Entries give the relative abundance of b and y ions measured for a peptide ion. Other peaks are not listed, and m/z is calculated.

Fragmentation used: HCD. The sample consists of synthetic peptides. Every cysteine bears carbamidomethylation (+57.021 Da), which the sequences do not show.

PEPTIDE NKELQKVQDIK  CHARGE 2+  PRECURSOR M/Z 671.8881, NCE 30
147.113 48% [y1]
260.197 100% [y2]
375.224 16% [y3]
485.272 7% [b4]
503.282 22% [y4]
542.293 23% [b9^2+]
598.835 19% [b10^2+]
602.351 25% [y5]
614.867 16% [y10^2+]
741.425 12% [b6]
840.494 27% [b7]
968.552 9% [b8]
1083.579 81% [b9]
1196.663 26% [b10]

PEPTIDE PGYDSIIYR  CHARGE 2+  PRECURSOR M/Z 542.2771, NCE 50
155.081 84% [b2]
175.119 100% [y1]
318.145 5% [b3]
338.182 24% [y2]
451.266 13% [y3]
520.204 1% [b5]
564.350 7% [y4]
651.382 40% [y5]
766.409 8% [y6]
986.494 6% [y8]

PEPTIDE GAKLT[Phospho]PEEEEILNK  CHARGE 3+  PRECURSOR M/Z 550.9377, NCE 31
129.066 23% [b2]
147.113 54% [y1]
244.166 5% [y4^2+]
257.161 15% [b3]
261.156 100% [y2]
370.245 41% [b4]
374.240 97% [y3]
487.324 55% [y4]
550.777 38% [y9^2+]
616.366 67% [y5]
745.409 90% [y6]
777.354 18% [b7]
874.452 88% [y7]
906.397 8% [b8]
1003.494 16% [y8]
1164.482 12% [b10]

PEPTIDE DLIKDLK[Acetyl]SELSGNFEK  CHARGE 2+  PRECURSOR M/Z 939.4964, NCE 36
147.113 26% [y1]
229.118 100% [b2]
276.155 22% [y2]
342.202 16% [b3]
423.224 31% [y3]
470.297 10% [b4]
537.267 18% [y4]
585.324 53% [b5]
594.288 45% [y5]
681.320 61% [y6]
698.408 16% [b6]
728.388 4% [b13^2+]
768.899 20% [y13^2+]
794.404 37% [y7]
825.441 4% [y14^2+]
868.514 12% [b7]
923.447 20% [y8]
955.546 2% [b8]
1010.479 65% [y9]
1084.589 8% [b9]
1180.584 36% [y10]
1197.672 2% [b10]
1293.668 26% [y11]
1408.695 37% [y12]
1455.769 2% [b13]
1536.790 18% [y13]

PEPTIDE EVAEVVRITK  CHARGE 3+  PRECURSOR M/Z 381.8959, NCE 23
147.113 4% [y1]
229.118 2% [b2]
248.160 2% [y2]
259.176 2% [y4^2+]
300.155 1% [b3]
308.711 7% [y5^2+]
358.245 37% [y6^2+]
422.766 29% [y7^2+]
458.285 100% [y8^2+]
507.819 3% [y9^2+]
517.346 2% [y4]
616.414 6% [y5]
715.482 9% [y6]
844.525 1% [y7]